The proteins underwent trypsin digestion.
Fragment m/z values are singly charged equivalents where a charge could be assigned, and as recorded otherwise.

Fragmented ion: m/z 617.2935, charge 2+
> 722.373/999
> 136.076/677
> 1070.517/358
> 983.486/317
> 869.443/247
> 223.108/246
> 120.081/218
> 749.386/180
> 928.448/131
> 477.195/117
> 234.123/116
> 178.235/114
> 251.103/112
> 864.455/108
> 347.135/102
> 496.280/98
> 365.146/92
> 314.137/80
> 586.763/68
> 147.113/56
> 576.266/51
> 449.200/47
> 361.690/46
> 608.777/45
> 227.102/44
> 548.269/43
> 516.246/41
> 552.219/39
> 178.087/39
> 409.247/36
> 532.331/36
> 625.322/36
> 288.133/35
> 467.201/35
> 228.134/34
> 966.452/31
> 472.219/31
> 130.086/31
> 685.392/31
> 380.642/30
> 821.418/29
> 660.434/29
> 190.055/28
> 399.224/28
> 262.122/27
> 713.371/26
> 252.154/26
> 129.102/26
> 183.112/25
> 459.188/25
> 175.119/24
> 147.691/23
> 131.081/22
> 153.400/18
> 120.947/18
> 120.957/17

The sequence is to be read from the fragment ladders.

The precursor at m/z 617.2935, charge 2+, has a neutral mass of 1232.572 Da.

y ladder from the C-terminus, baseline water + proton = 19.018:
y1 147.113: +128.095 = K
y3 409.247: +262.134 = a gap (could be V + Y, in either order)
y4 496.280: +87.033 = S
y5 625.322: +129.042 = E
y6 722.373: +97.051 = P
y7 869.443: +147.070 = F
y8 983.486: +114.043 = N
y9 1070.517: +87.031 = S
Difference between MH+ and the last y ion: 163.06 = Y

b ions read from the N-terminal end; the starting point is a proton (1.007):
b2 251.103: +250.096 = a gap (could be S + Y, in either order)
b3 365.146: +114.043 = N

These singly charged ions give only part of the sequence: YSNFPES{262.134}K.

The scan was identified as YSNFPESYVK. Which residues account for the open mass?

Gap 262.134 -> YV (262.132)
Peptide mass: 1232.571 Da (calculated).

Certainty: 99%
What each peak is: 120.081 is immonium F; 129.102 is y1-H2O; 130.086 is y1-NH3; 136.076 is immonium Y; 147.113 is y1; 223.108 is a2; 227.102 is int(PE); 234.123 is int(NF-CO); 251.103 is b2; 262.122 is int(NF); 314.137 is int(PES); 347.135 is b3-H2O; 361.690 is y6²⁺; 365.146 is b3; 409.247 is y3; 477.195 is int(PESY); 496.280 is y4; 576.266 is int(PESYV); 608.777 is parent-NH3²⁺; 625.322 is y5; 722.373 is y6; 869.443 is y7; 966.452 is y8-NH3; 983.486 is y8; 1070.517 is y9